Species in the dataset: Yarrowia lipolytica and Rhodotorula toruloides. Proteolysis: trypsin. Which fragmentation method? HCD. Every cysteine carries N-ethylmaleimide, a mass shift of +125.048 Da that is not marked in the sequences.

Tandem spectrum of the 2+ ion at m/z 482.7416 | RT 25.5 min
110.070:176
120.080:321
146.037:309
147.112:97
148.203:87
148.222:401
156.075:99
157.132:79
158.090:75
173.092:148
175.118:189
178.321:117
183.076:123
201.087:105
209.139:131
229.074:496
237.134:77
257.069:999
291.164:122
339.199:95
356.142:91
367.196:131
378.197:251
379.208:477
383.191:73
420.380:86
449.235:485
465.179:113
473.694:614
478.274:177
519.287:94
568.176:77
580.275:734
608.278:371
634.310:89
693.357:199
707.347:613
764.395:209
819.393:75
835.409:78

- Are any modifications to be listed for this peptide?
  Nope.

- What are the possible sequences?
  EAALMASSGK, 99%

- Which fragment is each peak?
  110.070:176 [?]
120.080:321 [?]
146.037:309 [?]
147.112:97 [y1]
148.203:87 [?]
148.222:401 [?]
156.075:99 [?]
157.132:79 [?]
158.090:75 [?]
173.092:148 [a2]
175.118:189 [?]
178.321:117 [?]
183.076:123 [b2-18]
201.087:105 [b2]
209.139:131 [?]
229.074:496 [?]
237.134:77 [?]
257.069:999 [?]
291.164:122 [y3]
339.199:95 [?]
356.142:91 [?]
367.196:131 [b4-18]
378.197:251 [y4]
379.208:477 [?]
383.191:73 [?]
420.380:86 [?]
449.235:485 [y5]
465.179:113 [?]
473.694:614 [?]
478.274:177 [?]
519.287:94 [?]
568.176:77 [?]
580.275:734 [y6]
608.278:371 [?]
634.310:89 [?]
693.357:199 [y7]
707.347:613 [?]
764.395:209 [y8]
819.393:75 [?]
835.409:78 [?]

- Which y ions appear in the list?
  y1, y3, y4, y5, y6, y7 and y8.

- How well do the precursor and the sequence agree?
  Calculation gives m/z 482.7420, hence an error of -0.9 ppm.

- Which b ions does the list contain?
  b2.